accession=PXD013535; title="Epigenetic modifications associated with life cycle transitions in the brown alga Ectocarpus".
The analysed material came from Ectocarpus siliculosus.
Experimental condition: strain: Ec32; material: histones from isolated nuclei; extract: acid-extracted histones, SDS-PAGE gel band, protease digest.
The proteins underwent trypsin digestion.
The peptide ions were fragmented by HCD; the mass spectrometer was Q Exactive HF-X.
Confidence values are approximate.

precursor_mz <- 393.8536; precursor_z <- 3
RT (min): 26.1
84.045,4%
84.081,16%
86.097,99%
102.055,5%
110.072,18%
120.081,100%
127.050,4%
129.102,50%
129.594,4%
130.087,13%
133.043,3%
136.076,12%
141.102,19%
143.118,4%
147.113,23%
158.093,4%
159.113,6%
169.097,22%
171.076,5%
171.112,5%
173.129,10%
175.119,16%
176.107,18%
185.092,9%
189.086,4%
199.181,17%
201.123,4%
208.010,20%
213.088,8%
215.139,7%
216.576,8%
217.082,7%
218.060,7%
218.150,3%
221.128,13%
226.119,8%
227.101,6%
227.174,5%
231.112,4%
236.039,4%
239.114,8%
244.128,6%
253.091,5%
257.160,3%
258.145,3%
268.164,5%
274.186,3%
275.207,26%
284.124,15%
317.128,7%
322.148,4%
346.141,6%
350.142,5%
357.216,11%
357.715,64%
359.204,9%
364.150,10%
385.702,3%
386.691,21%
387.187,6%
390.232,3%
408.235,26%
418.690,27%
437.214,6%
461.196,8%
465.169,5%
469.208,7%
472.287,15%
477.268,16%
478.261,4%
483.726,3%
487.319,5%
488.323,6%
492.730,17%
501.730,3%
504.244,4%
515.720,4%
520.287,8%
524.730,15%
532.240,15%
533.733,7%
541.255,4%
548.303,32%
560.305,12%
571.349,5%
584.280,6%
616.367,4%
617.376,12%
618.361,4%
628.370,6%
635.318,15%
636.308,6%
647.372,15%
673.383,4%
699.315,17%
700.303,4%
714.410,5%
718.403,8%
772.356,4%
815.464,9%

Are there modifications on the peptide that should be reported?
Yes. Reportable: oxidation on M7.

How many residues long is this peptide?
Length: 9 residues.

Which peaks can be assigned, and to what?
84.045 → Imm-E-H2O
86.097 → Imm-L/I
102.055 → Imm-E
110.072 → Imm-H
136.076 → Imm-Y
158.093 → y1-NH3
175.119 → y1
215.139 → a2
257.160 → y2-NH3
274.186 → y2
386.691 → y6-CH4SO++
418.690 → y6++
437.214 → y7-CH4SO++
469.208 → y7++
501.730 → y8-CH4SO++
520.287 → y4-CH4SO
524.730 → y8-H2O++
533.733 → y8++
584.280 → y4
699.315 → y5

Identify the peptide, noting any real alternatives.
1. IETHDYM[+15.9949]VR (confidence 99%)
Probably mixed in: FTDPAVASDKK (3+), giving y1 147.113, y2 275.207, b3 364.150, y3 390.232, y4 477.268, b5 532.240, y5 548.303, y6 647.372, y7 718.403, y8 815.464